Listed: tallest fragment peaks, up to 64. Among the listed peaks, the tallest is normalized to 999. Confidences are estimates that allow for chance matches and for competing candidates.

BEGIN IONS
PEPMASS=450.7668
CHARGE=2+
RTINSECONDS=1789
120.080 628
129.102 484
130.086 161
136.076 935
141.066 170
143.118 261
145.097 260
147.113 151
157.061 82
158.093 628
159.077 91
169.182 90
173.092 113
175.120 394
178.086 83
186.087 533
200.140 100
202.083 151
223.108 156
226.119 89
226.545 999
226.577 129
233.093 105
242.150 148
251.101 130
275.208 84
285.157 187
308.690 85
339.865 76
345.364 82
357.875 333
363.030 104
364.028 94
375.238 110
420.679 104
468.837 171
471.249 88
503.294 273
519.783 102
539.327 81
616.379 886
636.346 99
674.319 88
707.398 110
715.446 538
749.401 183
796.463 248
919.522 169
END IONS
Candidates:
1. NAVLQSIR	firm, 99%
Calculated monoisotopic mass: 899.5189 Da
Error: +0.2 ppm
Intensity explained: 32%
Bond coverage: 5 of 7
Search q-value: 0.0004
From protein: Multifunctional fusion protein (FOMPIDRAFT_1060130, S8E819)
Neutral mass: 899.519 Da
Order taken from the database: N1-A2, S6-I7
Peak identities:
  175.120 y1
  375.238 y3
  503.294 y4
  616.379 y5
  308.690 y5²⁺
  715.446 y6
  186.087 b2
  285.157 b3
  158.093 a2

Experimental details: organism=Fomitopsis pinicola. The protein sample was treated with trypsin for digestion. Instrument = Orbitrap Exploris 480.